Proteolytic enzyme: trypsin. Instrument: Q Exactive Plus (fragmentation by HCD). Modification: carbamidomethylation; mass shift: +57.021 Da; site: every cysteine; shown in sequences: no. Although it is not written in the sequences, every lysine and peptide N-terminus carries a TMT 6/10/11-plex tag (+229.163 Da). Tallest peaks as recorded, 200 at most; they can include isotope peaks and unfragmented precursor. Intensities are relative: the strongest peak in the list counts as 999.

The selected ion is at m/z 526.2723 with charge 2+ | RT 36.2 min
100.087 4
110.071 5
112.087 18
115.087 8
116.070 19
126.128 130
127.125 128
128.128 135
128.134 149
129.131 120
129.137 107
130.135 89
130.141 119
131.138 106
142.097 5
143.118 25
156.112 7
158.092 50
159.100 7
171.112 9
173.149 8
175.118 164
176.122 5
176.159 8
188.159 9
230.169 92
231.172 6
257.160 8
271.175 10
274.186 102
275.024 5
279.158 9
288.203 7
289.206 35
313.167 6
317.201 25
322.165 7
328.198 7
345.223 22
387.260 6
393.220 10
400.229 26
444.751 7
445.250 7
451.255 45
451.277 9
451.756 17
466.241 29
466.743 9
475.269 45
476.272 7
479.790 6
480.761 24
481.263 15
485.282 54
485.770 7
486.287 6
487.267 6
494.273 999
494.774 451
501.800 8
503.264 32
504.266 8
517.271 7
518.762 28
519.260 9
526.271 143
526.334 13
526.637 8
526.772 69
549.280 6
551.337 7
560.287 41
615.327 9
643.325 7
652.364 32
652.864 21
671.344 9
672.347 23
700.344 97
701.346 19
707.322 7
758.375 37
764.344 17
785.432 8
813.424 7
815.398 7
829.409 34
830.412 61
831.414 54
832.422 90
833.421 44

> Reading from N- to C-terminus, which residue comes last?
R (arginine).

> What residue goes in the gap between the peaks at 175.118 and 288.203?
The gap equals 113.085 and corresponds to leucine or isoleucine (L/I), which has a residue mass of 113.084.

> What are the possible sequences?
{"SGEGM[+15.9949]GIR": "99%"}

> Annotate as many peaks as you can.
p-64^2 494.27, p-64^2 iso1 494.77, y1 175.12, reporter ion 128.13, p^2 526.27, reporter ion 128.13, reporter ion 126.13, reporter ion 127.13, reporter ion 129.13, reporter ion 130.14, reporter ion 129.14, reporter ion 131.14, b6-64 700.34, tag ion 230.17, reporter ion 130.14, p^2 iso1 526.77, y5-64 485.28, y1-17 158.09, a3 475.27, b4 560.29, a1 289.21, b3 503.26, b1 317.20, y3 345.22, b6-64 iso1 701.35, Imm-R-17 112.09, b6 764.34, y2-17 271.18, y7-64 671.34, b3 iso1 504.27, y3-17 328.20, y2 288.20, p-18^2 517.27, b5 707.32, a3 iso1 476.27, b5-64 643.33, b7-64 813.42, y5-64 iso1 486.29, tag ion iso1 231.17, y5 549.28, y1 iso1 176.12

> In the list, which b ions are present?
b1, b3, b4, b5 and b6.

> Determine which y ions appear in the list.
y1, y2, y3 and y5.

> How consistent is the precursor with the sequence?
Calc. m/z 526.2738, error -2.9 ppm.